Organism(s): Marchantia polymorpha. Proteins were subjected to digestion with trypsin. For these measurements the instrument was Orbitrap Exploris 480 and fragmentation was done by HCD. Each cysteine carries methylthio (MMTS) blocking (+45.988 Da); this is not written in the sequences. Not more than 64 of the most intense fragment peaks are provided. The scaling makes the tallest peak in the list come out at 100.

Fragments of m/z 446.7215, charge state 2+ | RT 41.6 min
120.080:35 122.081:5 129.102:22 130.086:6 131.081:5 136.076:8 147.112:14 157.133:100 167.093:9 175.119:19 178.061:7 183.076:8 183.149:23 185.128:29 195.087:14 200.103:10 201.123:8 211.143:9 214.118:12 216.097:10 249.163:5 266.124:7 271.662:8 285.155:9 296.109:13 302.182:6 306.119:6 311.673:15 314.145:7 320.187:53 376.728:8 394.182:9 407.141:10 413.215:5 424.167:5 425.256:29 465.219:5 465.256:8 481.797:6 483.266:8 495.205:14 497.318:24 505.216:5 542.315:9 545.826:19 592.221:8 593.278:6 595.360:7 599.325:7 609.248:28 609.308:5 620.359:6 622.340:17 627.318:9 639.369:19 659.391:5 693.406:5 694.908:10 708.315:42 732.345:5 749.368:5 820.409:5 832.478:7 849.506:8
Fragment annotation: 147.112 [y1 +K]; 296.109 [y2 +C]; 424.167 [y3 +Q]; 495.205 [y4 +A]; 609.248 [y5 +N]; 708.315 [y6 +V]; 185.128 [b2 +AI]; 129.102 [y1-H2O]; 130.086 [y1-NH3]; 407.141 [y3-NH3]; 592.221 [y5-NH3]; 157.133 [a2]; 285.155 [int VNA]; 314.145 [int NAQ]; 413.215 [int VNAQ]
Call: AIVNAQCK (confidence 99%)
Modified residues: only the fixed ones | Molecular formula: C36H65N11O11S2 | Matched intensity: 37% | Residues whose order the peaks leave open: A1-I2
Probable second peptide in the scan: AQGHAQVGALPLPPNRR [z=4] - 175.119 [y1]; 200.103 [b2]; 394.182 [b4]; 465.219 [b5]; 542.315 [y4]; 593.278 [b6]; 639.369 [y5]; 749.368 [b8]; 820.409 [b9]; 849.506 [y7]